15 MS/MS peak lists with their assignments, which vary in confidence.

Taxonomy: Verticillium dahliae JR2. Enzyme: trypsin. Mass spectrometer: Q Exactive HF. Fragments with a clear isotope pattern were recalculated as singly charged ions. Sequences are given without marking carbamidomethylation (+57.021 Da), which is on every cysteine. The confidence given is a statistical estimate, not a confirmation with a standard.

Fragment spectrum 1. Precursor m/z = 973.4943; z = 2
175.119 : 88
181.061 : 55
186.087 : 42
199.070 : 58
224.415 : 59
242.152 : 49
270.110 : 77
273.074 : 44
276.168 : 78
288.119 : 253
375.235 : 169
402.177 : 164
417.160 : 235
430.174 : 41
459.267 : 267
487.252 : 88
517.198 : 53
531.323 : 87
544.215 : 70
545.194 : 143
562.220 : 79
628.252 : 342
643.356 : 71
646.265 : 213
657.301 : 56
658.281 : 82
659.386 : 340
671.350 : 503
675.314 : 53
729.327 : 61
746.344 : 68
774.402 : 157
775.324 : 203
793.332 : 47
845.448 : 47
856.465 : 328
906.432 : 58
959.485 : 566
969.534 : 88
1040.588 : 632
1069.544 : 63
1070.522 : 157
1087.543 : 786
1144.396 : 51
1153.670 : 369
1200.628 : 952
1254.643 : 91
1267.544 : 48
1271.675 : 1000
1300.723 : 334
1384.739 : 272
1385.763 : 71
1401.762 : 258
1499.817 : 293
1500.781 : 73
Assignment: AGGNFDLALQNADQGVVTR
Confidence in the match: near certain, 99%
Fragment ions:
175.119  y1
276.168  y2
375.235  y3
531.323  y5
659.386  y6
774.402  y7
845.448  y8
959.485  y9
1087.543  y10
1200.628  y11
1271.675  y12
1384.739  y13
186.087  b3
562.220  b6
675.314  b7
746.344  b8
1069.544  y10-H2O
1070.522  y10-NH3
1254.643  y12-NH3
430.174  b5-NH3
544.215  b6-H2O
545.194  b6-NH3
657.301  b7-H2O
658.281  b7-NH3
729.327  b8-NH3

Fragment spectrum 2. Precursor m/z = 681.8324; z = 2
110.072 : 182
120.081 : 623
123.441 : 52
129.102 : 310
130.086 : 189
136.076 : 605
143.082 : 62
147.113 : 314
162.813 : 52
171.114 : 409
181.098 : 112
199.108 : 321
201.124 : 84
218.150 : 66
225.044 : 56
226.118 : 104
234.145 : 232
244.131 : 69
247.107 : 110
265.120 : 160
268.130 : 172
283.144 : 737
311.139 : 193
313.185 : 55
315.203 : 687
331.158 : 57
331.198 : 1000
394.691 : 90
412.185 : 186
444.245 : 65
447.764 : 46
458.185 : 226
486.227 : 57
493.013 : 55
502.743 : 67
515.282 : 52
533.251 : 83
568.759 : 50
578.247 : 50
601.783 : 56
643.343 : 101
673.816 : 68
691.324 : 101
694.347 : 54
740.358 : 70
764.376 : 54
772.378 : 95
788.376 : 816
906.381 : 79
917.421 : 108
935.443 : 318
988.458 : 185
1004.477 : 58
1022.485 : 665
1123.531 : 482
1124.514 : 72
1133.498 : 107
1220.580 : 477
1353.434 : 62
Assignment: AAPTSYEQAEPAK
Confidence in the match: near certain, 99%
Fragment ions:
147.113  y1
218.150  y2
315.203  y3
444.245  y4
515.282  y5
643.343  y6
772.378  y7
935.443  y8
1022.485  y9
1123.531  y10
1220.580  y11
143.082  b2
129.102  y1-H2O
130.086  y1-NH3
201.124  y2-NH3
1004.477  y9-H2O
502.743  y9-H2O(2+)
601.783  y11-H2O(2+)
458.185  int(EQAE)
578.247  int(PTSYE)
136.076  immonium Y

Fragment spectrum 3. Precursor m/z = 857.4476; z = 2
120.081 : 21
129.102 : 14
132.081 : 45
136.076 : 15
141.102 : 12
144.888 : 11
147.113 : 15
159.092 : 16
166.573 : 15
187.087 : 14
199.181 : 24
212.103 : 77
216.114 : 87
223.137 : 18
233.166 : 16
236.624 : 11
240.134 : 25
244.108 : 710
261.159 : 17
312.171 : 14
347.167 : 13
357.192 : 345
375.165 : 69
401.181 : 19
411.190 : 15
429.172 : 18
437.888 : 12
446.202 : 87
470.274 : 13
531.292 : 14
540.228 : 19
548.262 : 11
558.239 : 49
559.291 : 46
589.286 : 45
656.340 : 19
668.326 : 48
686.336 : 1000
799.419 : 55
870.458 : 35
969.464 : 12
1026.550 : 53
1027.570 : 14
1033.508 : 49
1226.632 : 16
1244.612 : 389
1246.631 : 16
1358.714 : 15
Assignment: GWIIPNYALPPSEEK
Confidence in the match: near certain, 99%
Fragment ions:
147.113  y1
589.286  y5
686.336  y6
799.419  y7
870.458  y8
1244.612  y11
244.108  b2
357.192  b3
470.274  b4
129.102  y1-H2O
668.326  y6-H2O
216.114  a2
212.103  int(PN)
375.165  int(PNY)
411.190  int(PPSE)
446.202  int(PNYA)
540.228  int(PPSEE)
559.291  int(PNYAL)
656.340  int(PNYALP)
136.076  immonium Y
159.092  immonium W

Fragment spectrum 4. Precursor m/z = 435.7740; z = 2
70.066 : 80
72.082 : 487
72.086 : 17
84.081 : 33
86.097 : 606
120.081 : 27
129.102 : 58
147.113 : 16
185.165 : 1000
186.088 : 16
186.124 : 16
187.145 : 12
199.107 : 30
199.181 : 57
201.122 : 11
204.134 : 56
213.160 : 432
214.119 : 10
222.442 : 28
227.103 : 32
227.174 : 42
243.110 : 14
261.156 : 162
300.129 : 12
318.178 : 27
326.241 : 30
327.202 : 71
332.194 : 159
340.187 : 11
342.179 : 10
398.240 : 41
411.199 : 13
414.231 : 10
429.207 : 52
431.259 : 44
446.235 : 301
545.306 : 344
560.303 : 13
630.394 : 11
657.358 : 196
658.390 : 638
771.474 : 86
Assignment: VLLVNAGGK
Confidence in the match: near certain, 99%
Fragment ions:
147.113  y1
204.134  y2
261.156  y3
332.194  y4
446.235  y5
545.306  y6
658.390  y7
771.474  y8
213.160  b2
326.241  b3
129.102  y1-H2O
186.124  y2-H2O
429.207  y5-NH3
185.165  a2
186.088  int(NA)
199.181  int(LL-CO)
214.119  int(VN)
227.174  int(LL)
243.110  int(NAG)
300.129  int(NAGG)
327.202  int(LVN)
342.179  int(VNAG)
398.240  int(LVNA)
72.082  immonium V
84.081  immonium K-NH3
86.097  immonium L/I

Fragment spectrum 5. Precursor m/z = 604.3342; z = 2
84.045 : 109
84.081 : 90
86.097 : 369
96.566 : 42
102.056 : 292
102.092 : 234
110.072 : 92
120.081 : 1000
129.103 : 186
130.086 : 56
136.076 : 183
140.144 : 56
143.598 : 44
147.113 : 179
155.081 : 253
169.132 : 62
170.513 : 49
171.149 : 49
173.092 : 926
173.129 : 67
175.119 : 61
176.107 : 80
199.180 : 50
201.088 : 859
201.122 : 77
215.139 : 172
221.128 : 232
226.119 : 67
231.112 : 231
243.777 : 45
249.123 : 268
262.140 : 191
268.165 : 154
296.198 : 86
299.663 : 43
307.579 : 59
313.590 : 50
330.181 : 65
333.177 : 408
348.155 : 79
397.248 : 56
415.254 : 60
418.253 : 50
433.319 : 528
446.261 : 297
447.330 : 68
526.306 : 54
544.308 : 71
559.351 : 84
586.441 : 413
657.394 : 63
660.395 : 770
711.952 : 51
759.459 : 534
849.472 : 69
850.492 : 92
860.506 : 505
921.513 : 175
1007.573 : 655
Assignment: AEFTVTLIADK
Confidence in the match: near certain, 99%
Fragment ions:
147.113  y1
262.140  y2
333.177  y3
446.261  y4
559.351  y5
660.395  y6
759.459  y7
860.506  y8
1007.573  y9
201.088  b2
348.155  b3
129.103  y1-H2O
130.086  y1-NH3
173.092  a2
173.129  int(TV-CO)
201.122  int(TV)
215.139  int(TL)
221.128  int(FT-CO)
231.112  int(FT-H2O)
249.123  int(FT)
415.254  int(TVTL)
84.045  immonium E-H2O
84.081  immonium K-NH3
86.097  immonium L/I
102.056  immonium E
120.081  immonium F

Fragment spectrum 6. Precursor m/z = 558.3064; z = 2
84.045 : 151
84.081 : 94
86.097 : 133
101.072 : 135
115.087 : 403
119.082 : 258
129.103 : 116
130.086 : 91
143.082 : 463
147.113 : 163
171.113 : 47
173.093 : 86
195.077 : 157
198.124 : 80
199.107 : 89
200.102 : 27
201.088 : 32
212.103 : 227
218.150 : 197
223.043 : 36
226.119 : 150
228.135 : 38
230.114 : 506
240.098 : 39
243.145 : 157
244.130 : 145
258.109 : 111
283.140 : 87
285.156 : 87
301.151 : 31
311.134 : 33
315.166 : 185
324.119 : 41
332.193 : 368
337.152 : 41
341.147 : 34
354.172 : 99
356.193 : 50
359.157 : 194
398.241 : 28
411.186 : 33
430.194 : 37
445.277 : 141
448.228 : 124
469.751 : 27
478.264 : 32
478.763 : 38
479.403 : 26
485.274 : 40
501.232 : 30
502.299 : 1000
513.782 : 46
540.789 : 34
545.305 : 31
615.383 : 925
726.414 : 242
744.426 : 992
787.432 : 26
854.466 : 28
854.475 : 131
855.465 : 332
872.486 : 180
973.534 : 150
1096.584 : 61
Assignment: AATQELGLNAK
Confidence in the match: near certain, 99%
Fragment ions:
147.113  y1
218.150  y2
332.193  y3
445.277  y4
502.299  y5
615.383  y6
744.426  y7
872.486  y8
973.534  y9
143.082  b2
244.130  b3
501.232  b5
129.103  y1-H2O
130.086  y1-NH3
315.166  y3-NH3
485.274  y5-NH3
726.414  y7-H2O
854.475  y8-H2O
855.465  y8-NH3
478.264  y9-H2O(2+)
513.782  y10-H2O(2+)
226.119  b3-H2O
115.087  a2
171.113  int(LG)
173.093  int(AT)
212.103  int(TQ-H2O)
228.135  int(LN)
230.114  int(TQ)
240.098  int(QE-H2O)
258.109  int(QE)
283.140  int(ATQ-H2O)
285.156  int(GLN)
301.151  int(ATQ)
341.147  int(TQE-H2O)
356.193  int(GLNA)
359.157  int(TQE)
398.241  int(LGLN)
430.194  int(ATQE)
84.045  immonium E-H2O
84.081  immonium K-NH3
86.097  immonium L/I
101.072  immonium Q
478.763  y9-H2O(2+) iso1

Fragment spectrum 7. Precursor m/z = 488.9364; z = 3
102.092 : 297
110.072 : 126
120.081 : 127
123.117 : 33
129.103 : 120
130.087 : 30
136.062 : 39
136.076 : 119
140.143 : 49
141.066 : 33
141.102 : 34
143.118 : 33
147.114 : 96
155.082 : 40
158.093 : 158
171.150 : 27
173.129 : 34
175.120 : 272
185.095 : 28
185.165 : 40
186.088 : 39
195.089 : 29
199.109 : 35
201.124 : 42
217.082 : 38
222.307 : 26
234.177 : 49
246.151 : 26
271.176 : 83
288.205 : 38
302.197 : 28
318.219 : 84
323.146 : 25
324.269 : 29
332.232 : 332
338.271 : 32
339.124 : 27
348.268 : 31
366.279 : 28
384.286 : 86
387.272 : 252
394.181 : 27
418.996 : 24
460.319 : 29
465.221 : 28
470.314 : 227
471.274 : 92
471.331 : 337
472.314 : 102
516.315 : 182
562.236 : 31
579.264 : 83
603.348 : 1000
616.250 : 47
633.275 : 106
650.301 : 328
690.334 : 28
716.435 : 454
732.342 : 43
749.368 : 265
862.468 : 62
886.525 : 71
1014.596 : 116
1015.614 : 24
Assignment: NAAGHGAAVLSEVLR
Confidence in the match: near certain, 99%
Fragment ions:
175.120  y1
288.205  y2
387.272  y3
516.315  y4
603.348  y5
716.435  y6
886.525  y8
1014.596  y10
186.088  b2
579.264  b7
650.301  b8
749.368  b9
862.468  b10
271.176  y2-NH3
562.236  b7-NH3
633.275  b8-NH3
732.342  b9-NH3
158.093  a2
173.129  int(LS-CO)
195.089  int(GH)
201.124  int(LS)
217.082  int(SE)
323.146  int(AGHG)
110.072  immonium H

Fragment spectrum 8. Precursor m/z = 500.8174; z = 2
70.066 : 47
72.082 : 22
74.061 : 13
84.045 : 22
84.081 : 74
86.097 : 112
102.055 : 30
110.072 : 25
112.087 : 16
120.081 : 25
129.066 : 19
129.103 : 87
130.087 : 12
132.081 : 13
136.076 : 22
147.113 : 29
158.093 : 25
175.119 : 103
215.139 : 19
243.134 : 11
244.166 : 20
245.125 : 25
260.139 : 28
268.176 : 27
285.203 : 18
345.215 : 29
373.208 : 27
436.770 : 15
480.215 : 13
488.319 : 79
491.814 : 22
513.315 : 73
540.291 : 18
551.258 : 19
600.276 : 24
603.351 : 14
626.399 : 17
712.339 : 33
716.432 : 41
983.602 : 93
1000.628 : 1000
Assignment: KRIDIISR
Confidence in the match: near certain, 99%
Fragment ions:
175.119  y1
488.319  y4
603.351  y5
716.432  y6
436.770  y7(2+)
285.203  b2
513.315  b4
626.399  b5
158.093  y1-NH3
245.125  y2-NH3
268.176  b2-NH3
491.814  precursor-H2O(2+)
1000.628  precursor
84.081  immonium K-NH3
86.097  immonium L/I
112.087  immonium R-NH3

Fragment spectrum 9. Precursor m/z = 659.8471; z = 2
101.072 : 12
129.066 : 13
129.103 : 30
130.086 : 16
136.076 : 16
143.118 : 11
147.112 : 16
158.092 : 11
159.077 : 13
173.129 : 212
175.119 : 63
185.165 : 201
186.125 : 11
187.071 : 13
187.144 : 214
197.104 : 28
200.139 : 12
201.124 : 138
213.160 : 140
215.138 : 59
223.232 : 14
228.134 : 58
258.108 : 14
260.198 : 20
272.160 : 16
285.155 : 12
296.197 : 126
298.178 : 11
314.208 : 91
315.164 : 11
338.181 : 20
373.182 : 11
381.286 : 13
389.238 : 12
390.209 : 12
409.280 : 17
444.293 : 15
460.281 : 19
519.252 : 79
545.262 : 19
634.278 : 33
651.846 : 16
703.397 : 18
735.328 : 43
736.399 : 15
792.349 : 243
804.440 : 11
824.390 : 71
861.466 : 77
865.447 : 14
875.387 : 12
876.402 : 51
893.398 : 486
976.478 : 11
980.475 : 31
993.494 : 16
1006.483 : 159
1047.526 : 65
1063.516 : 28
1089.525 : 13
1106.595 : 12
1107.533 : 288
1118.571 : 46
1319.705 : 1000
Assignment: SLAGEGTATAAEIK
Confidence in the match: very likely, 90%
Fragment ions:
147.112  y1
260.198  y2
389.238  y3
460.281  y4
703.397  y7
804.440  y8
861.466  y9
1047.526  y11
1118.571  y12
201.124  b2
272.160  b3
129.103  y1-H2O
130.086  y1-NH3
173.129  a2

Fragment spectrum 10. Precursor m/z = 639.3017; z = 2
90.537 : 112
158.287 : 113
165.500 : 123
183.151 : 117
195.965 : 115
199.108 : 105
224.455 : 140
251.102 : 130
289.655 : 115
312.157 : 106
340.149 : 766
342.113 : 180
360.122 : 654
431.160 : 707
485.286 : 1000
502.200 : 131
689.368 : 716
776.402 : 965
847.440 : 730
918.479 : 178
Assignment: EPGM[+15.9949]AKRSDDR
Confidence in the match: toss-up, 55%
Fragment ions:
776.402  y6
847.440  y7
431.160  b4
502.200  b5
199.108  a2

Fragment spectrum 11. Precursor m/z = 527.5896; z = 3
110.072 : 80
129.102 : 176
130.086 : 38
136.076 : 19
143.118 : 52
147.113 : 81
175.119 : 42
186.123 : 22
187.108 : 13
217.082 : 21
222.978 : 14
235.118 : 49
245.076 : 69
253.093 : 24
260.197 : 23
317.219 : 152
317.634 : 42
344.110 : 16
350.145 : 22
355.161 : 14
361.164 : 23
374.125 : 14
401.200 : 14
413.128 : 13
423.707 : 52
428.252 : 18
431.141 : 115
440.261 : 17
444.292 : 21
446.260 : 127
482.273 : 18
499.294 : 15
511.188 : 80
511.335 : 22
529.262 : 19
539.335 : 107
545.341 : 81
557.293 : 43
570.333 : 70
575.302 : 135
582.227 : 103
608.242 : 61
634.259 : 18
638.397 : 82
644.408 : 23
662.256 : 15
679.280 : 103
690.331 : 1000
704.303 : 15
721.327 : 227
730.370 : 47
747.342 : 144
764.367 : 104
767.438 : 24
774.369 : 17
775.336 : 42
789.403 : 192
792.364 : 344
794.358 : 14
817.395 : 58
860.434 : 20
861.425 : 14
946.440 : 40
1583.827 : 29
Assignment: LPHDSGNAVDEEGLK
Confidence in the match: near certain, 99%
Fragment ions:
147.113  y1
260.197  y2
317.219  y3
446.260  y4
575.302  y5
690.331  y6
789.403  y7
860.434  y8
721.327  b7
361.164  b7(2+)
792.364  b8
129.102  y1-H2O
130.086  y1-NH3
428.252  y4-H2O
557.293  y5-H2O
704.303  b7-NH3
775.336  b8-NH3
764.367  a8
217.082  int(DE-CO)
235.118  int(PH)
245.076  int(DE)
253.093  int(HD)
350.145  int(PHD)
431.141  int(DEEG)
608.242  int(PHDSGN)
110.072  immonium H

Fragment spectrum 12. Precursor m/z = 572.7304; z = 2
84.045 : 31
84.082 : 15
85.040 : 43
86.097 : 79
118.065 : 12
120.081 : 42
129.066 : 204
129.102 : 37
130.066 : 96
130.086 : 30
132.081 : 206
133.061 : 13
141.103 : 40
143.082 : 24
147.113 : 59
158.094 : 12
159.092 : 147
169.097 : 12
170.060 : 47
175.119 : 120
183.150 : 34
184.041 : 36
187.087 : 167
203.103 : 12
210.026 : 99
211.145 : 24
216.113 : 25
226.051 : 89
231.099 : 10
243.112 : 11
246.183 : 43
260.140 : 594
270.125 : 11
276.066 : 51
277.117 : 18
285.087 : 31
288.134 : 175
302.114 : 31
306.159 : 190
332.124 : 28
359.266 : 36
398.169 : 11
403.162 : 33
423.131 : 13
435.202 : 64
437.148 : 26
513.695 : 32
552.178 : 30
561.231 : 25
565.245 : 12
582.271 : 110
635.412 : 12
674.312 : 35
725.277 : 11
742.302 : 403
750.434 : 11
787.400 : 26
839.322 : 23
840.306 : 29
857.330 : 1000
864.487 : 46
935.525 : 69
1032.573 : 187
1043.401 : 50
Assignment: TWDCFEMR
Confidence in the match: near certain, 99%
Fragment ions:
175.119  y1
306.159  y2
435.202  y3
582.271  y4
742.302  y5
857.330  y6
1043.401  y7
288.134  b2
403.162  b3
158.094  y1-NH3
565.245  y4-NH3
725.277  y5-NH3
839.322  y6-H2O
840.306  y6-NH3
513.695  y7-NH3(2+)
270.125  b2-H2O
260.140  a2
276.066  int(DC)
277.117  int(FE)
302.114  int(WD)
423.131  int(DCF)
437.148  int(CFE)
552.178  int(DCFE)
84.045  immonium E-H2O
120.081  immonium F
159.092  immonium W

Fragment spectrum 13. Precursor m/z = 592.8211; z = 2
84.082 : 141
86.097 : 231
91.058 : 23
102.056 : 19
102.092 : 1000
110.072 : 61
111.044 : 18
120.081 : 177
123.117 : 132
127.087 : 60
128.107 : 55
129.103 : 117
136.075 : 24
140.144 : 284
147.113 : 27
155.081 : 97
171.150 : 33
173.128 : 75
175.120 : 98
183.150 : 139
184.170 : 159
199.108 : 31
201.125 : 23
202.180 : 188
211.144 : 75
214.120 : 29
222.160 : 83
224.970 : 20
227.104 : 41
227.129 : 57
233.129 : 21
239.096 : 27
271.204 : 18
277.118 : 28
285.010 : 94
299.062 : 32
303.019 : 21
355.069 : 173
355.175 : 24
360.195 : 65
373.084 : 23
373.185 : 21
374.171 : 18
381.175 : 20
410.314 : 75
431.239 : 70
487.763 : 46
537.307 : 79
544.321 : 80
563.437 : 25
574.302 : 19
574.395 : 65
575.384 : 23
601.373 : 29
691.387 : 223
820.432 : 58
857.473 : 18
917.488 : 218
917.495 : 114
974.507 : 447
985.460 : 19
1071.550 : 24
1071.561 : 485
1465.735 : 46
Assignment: LPGPEFLQQR
Confidence in the match: very likely, 90%
Fragment ions:
175.120  y1
431.239  y3
544.321  y4
691.387  y5
820.432  y6
917.488  y7
974.507  y8
487.763  y8(2+)
1071.561  y9
211.144  b2
183.150  a2
374.171  int(PEF)
381.175  int(PGPE)
86.097  immonium L/I
102.056  immonium E
120.081  immonium F

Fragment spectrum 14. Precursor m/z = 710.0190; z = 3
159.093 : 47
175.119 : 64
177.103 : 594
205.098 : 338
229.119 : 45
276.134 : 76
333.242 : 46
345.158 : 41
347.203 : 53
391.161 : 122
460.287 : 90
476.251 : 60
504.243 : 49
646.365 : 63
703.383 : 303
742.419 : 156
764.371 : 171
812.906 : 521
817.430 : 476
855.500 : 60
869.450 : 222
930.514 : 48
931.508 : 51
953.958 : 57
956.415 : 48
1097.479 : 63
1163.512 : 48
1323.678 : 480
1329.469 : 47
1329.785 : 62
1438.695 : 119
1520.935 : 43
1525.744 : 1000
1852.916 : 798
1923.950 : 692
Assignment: GFADLYPKGFQMLVGNQDK
Confidence in the match: very likely, 90%
Fragment ions:
869.450  y15(2+)
1852.916  y16
1923.950  y17
205.098  b2
276.134  b3
391.161  b4
504.243  b5
764.371  b7
812.906  b15(2+)
953.958  y17-NH3(2+)
177.103  a2
476.251  a5
229.119  int(DL)

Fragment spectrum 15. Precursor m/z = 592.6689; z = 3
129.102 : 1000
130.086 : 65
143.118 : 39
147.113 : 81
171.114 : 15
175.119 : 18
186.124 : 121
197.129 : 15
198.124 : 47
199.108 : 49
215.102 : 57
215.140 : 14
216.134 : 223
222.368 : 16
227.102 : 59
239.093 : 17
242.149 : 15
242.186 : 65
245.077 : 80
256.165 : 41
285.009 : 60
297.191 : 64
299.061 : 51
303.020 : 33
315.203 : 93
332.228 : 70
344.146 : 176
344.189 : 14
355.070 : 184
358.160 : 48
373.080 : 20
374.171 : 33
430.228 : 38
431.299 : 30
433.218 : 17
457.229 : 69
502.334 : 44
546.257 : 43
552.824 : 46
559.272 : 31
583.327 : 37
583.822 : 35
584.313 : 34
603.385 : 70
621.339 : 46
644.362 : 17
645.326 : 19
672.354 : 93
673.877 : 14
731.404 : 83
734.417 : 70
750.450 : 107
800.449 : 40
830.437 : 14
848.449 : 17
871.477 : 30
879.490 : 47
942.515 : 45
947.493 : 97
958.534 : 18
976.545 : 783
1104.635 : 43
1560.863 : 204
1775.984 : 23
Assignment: SKVDELKPEFTAVGKK
Confidence in the match: near certain, 99%
Fragment ions:
147.113  y1
332.228  y3
431.299  y4
502.334  y5
603.385  y6
750.450  y7
879.490  y8
976.545  y9
1104.635  y10
552.824  y10(2+)
731.404  y13(2+)
1560.863  y14
216.134  b2
315.203  b3
430.228  b4
559.272  b5
672.354  b6
800.449  b7
129.102  y1-H2O
130.086  y1-NH3
958.534  y9-H2O
198.124  b2-H2O
199.108  b2-NH3
297.191  b3-H2O
644.362  a6
1775.984  precursor
143.118  int(AV-CO)
171.114  int(AV)
186.124  int(GK)
215.102  int(VD)
227.102  int(PE)
242.186  int(LK)
245.077  int(DE)
344.146  int(VDE)
358.160  int(DEL)
374.171  int(PEF)
457.229  int(VDEL)
546.257  int(PEFTA)
645.326  int(PEFTAV)